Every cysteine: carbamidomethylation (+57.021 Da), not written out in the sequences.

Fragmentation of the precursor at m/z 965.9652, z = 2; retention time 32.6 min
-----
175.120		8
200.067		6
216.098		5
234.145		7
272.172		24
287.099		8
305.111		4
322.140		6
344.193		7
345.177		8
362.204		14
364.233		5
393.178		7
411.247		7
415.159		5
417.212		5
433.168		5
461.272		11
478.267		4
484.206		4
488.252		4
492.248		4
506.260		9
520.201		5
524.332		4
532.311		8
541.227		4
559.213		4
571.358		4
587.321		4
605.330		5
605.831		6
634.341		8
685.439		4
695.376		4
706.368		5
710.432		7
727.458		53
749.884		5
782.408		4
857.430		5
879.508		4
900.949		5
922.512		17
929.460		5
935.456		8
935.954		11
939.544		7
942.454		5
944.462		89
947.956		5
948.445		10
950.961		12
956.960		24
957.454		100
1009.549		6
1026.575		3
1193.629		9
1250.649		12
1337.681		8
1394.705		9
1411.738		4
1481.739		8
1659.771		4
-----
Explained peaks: y1 +R 175.120, y2 +P 272.172, y6 727.458, y8 +PD 939.544, y9 +S 1026.575, y11^2 +PS 605.831, y12^2 +G 634.341, y14 +GS 1411.738, y14^2 706.368, y15^2 +S 749.884, y17^2 +SQ 857.430, y18^2 +S 900.949, b3 +(carb)-SSS 305.111, b4 +Q 433.168, b5 +S 520.201, b17 1659.771, y3-NH3 411.247, y4-NH3 524.332, y6-NH3 710.432, y8-NH3 922.512, y9-NH3 1009.549, y11-NH3 1193.629, y12-NH3 1250.649, y13-NH3 1337.681, y14-NH3 1394.705, y15-NH3 1481.739, b2-H2O 200.067, b3-H2O 287.099, b4-H2O 415.159, b6-H2O 559.213, p-H2O^2 956.960, p-NH3^2 957.454, SQ internal 216.098, PSSPD internal 484.206
First choice: (carb)-SSSQSGSGPSSPDSVLRPR, 99%
Modified residues: carbamylation on the N-terminus
Molecular formula: C76H127N27O32
Calculated monoisotopic mass: 1929.9140 Da
Precursor mass error: +0.9 ppm
Explained intensity: 59%
Bond coverage: 12 of 18
Source protein: Leucine-rich repeat and calponin homology domain-containing protein 4 (LRCH4, O75427)
Protein positions: 511-529
Species: Homo sapiens

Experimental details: Taxonomy: Homo sapiens. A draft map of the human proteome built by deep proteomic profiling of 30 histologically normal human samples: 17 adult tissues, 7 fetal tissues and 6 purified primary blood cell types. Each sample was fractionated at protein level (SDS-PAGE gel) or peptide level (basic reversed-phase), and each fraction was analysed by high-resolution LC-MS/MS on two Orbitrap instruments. Conditions of this sample: clinical group: histologically normal; time: adult; material: CD4+ T cells; extract: basic reversed-phase peptide fractionation; method: basic reversed-phase fractionation, LTQ Orbitrap Elite; fraction: 15. enzyme=trypsin. MS2 fragmentation method: HCD.